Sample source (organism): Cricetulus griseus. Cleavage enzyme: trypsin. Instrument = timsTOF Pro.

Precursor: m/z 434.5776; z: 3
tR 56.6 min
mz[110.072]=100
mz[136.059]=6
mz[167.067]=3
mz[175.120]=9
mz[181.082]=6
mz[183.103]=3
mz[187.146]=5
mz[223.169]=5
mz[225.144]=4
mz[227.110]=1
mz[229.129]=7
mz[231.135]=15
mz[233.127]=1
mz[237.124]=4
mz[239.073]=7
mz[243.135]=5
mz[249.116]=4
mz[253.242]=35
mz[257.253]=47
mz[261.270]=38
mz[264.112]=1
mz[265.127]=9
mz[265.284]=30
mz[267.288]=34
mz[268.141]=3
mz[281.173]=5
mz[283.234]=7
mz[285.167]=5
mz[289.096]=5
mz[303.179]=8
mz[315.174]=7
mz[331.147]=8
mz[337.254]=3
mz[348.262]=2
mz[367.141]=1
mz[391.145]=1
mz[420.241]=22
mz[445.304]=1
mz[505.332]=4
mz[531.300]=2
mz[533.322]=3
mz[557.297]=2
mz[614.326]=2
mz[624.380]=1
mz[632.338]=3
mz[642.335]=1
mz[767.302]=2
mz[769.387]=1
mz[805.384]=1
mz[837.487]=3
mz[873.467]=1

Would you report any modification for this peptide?
Modified: yes (a TMTpro tag on the N-terminus).

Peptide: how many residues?
8 residues.

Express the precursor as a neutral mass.
Evaluating 3 × (m/z − 1.00728) gives 1300.711 Da.

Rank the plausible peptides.
[TMTpro]-DLHTLDQR [95%]

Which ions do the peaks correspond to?
immonium H 110.072
y1 175.120
y2-18 285.167
y2 303.179
b1 420.241
a2 505.332
b2 533.322
y5-18 614.326
y5 632.338
y6 769.387

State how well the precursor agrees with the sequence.
m/z (calc) = 434.5759; error = +3.8 ppm.

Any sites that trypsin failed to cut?
No, none.

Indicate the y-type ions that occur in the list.
y1, y2, y5 and y6.